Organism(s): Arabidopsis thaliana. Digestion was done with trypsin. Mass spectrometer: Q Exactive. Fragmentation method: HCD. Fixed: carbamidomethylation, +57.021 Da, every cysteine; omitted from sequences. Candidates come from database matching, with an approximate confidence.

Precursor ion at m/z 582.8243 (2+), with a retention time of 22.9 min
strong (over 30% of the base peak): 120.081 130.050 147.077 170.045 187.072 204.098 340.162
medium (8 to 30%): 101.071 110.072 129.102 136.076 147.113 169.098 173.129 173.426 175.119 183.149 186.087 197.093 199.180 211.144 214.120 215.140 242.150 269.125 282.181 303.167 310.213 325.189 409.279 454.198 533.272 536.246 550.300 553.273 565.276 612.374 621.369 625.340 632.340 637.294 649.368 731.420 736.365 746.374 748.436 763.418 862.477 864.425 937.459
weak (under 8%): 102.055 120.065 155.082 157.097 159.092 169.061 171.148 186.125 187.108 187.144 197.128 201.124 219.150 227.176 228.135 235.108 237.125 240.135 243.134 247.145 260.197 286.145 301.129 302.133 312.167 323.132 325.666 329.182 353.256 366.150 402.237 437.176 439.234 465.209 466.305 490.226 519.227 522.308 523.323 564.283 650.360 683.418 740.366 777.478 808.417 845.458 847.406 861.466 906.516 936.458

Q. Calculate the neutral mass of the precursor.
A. The neutral mass is 1163.634 Da, from (m/z − 1.00728) × 2.

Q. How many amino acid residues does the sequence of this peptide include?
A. Length: 12 residues.

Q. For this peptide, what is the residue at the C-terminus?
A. Glutamine (Q)

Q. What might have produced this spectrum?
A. VNPGNAPLVVGQ (prob. 99%)

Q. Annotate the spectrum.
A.
147.077 y1 +Q
204.098 y2 +G
303.167 y3 +V
402.237 y4 +V
612.374 y6 +PL
214.120 b2 +VN
553.273 b6
763.418 b8 +PL
862.477 b9 +V
130.050 y1-NH3
186.087 y2-H2O
187.072 y2-NH3
197.093 b2-NH3
465.209 b5-NH3
536.246 b6-NH3
845.458 b9-NH3
186.125 a2
269.125 internal NPG
282.181 internal APL
310.213 internal PLV
340.162 internal PGNA
466.305 internal PLVVG
550.300 internal PGNAPL
101.071 imm. Q

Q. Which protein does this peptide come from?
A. Clathrin heavy chain 1 (CHC1, Q0WNJ6), residues 821 to 832; it is shared, with other genes numbering 3.

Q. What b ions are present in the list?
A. b2, b6, b8 and b9.